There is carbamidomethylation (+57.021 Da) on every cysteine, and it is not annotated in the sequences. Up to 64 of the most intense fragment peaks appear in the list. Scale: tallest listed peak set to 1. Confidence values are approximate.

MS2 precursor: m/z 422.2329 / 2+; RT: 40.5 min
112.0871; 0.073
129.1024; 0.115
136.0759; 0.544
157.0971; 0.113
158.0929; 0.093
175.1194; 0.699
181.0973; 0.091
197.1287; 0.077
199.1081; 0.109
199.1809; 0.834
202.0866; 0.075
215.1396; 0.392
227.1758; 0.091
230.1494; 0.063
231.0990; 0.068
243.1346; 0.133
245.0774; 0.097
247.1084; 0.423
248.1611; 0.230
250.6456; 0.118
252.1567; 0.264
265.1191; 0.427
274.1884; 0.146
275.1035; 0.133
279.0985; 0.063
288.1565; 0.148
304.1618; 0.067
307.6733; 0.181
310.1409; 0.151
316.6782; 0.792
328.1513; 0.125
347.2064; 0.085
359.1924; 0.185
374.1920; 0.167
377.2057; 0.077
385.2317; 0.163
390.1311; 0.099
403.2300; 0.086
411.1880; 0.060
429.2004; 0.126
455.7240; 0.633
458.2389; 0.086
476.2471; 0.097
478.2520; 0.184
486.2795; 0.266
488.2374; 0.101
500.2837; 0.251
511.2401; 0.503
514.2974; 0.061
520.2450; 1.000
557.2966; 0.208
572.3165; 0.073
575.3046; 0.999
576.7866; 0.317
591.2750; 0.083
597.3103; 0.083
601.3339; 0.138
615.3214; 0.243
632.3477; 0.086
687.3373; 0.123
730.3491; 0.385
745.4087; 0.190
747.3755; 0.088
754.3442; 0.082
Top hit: EISPIER
Probability correct: 0.90
Other contenders: nothing close
Modified residues: none
Calculated monoisotopic mass: 842.4498 Da
Precursor error: +1.7 ppm
Share of listed intensity explained: 12%
Bond coverage: 4 of 6
Neutral mass: 842.451 Da
Order not shown by the fragments: E1-I2, P4-I5
Fragment ions: 175.1194 [y1], 215.1396 [a2], 601.3339 [y5], 243.1346 [b2], 158.0929 [y1-NH3], 112.0871 [Imm-R-NH3], 304.1618 [y2], 514.2974 [y4]

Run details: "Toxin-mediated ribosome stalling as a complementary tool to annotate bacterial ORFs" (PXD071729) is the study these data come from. Sample species: Mycobacterium tuberculosis H37Rv. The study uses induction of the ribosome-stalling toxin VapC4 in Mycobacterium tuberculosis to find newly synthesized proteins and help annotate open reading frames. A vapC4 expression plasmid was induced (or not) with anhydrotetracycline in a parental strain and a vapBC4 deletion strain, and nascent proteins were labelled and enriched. Proteins were cut into peptides with trypsin. Mass spectrometer used: Orbitrap Eclipse.